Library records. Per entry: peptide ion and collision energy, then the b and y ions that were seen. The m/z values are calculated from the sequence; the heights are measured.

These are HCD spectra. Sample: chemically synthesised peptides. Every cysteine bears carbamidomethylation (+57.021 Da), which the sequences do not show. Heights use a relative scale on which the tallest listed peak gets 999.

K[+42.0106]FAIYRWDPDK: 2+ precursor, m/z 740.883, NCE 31
147.113 130 y1
262.140 110 y2
318.181 160 b2
359.193 649 y3
389.218 240 b3
474.219 20 y4
502.302 20 b4
561.790 20 b8(2+)
582.296 30 y9(2+)
655.830 30 y10(2+)
660.299 20 y5
816.400 40 y6
821.467 60 b6
979.463 160 y7
1007.546 30 b7
1092.547 120 y8
1122.573 999 b8
1163.584 340 y9
1310.653 110 y10
1334.653 120 b10

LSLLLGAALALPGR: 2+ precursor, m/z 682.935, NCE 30
175.119 60 y1
201.123 90 b2
314.207 260 b3
329.193 290 y3
427.292 170 b4
442.277 160 y4
513.314 200 y5
540.376 20 b5
626.398 200 y6
697.436 260 y7
739.471 40 b8
768.473 170 y8
825.494 999 y9
923.592 10 b10
938.578 470 y10
1051.662 110 y11

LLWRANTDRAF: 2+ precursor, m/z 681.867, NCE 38
166.086 542 y1
227.175 314 b2
237.123 200 y2
393.224 999 y3
475.744 114 y8(2+)
508.251 57 y4
563.809 657 b9(2+)
568.783 171 y9(2+)
569.356 200 b4
599.328 114 b10(2+)
609.299 114 y5
625.325 57 y10(2+)
723.342 257 y6
754.436 143 b6
794.379 828 y7
970.510 828 b8

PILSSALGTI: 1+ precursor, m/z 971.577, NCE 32
132.102 20 y1
211.144 999 b2
233.150 40 y2
290.171 50 y3
324.228 809 b3
403.255 50 y4
411.260 549 b4
474.292 30 y5
498.292 280 b5
561.324 20 y6
569.329 999 b6
648.356 40 y7
682.413 340 b7
739.435 120 b8
761.440 40 y8
840.483 90 b9

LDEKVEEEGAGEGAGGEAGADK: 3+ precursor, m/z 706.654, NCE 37
147.113 210 y1
229.118 260 b2
262.140 290 y2
333.177 200 y3
352.664 50 y8(2+)
358.161 160 b3
390.198 490 y4
461.235 549 y5
486.256 130 b4
515.240 50 b9(2+)
585.324 140 b5
590.278 110 y6
647.299 240 y7
672.302 70 b13(2+)
704.321 999 y8
714.367 90 b6
775.358 230 y9
832.380 659 y10
843.409 60 b7
961.422 80 y11
1018.444 170 y12
1029.474 100 b9
1157.532 80 b11

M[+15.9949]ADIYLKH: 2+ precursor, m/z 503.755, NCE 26
156.077 999 y1
219.080 321 b2
284.172 143 y2
334.107 250 b3
394.719 36 y6(2+)
397.256 107 y3
447.191 178 b4
560.319 285 y4
610.254 143 b5
673.403 214 y5
723.338 143 b6
788.430 392 y6
859.467 178 y7

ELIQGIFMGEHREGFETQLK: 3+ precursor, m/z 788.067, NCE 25
147.113 71 y1
243.134 428 b2
356.218 114 b3
484.277 57 b4
622.823 71 y10(2+)
654.382 43 b6
715.855 171 y12(2+)
781.375 200 y13(2+)
854.909 528 y14(2+)
872.927 57 b15(2+)
911.451 257 y15(2+)
939.962 999 y16(2+)
1003.991 728 y17(2+)
1060.533 371 y18(2+)